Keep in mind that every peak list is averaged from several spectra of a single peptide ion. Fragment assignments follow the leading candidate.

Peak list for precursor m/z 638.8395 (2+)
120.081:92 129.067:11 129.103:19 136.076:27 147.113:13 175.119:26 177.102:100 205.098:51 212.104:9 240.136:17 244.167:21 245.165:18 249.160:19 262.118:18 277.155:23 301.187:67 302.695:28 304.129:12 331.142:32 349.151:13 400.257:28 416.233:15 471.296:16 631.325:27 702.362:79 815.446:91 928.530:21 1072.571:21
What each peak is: 120.081: imm(F); 129.103: y1-H2O; 147.113: y1; 177.102: a2; 205.098: b2; 244.167: y2; 262.118: b3; 301.187: y3; 331.142: b4-H2O; 349.151: b4; 400.257: y4; 471.296: y5; 631.325: y6; 702.362: y7; 815.446: y8; 928.530: y9
Peptide matches:
#1 GFGSIIAC(+57.02)AVGPK	99%
Modified residues: carbamidomethylation on C8; Chemical formula: C57H93N15O16S; Theoretical neutral mass: 1275.6645 Da

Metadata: Taxonomy: Escherichia coli. Fragmented using HCD.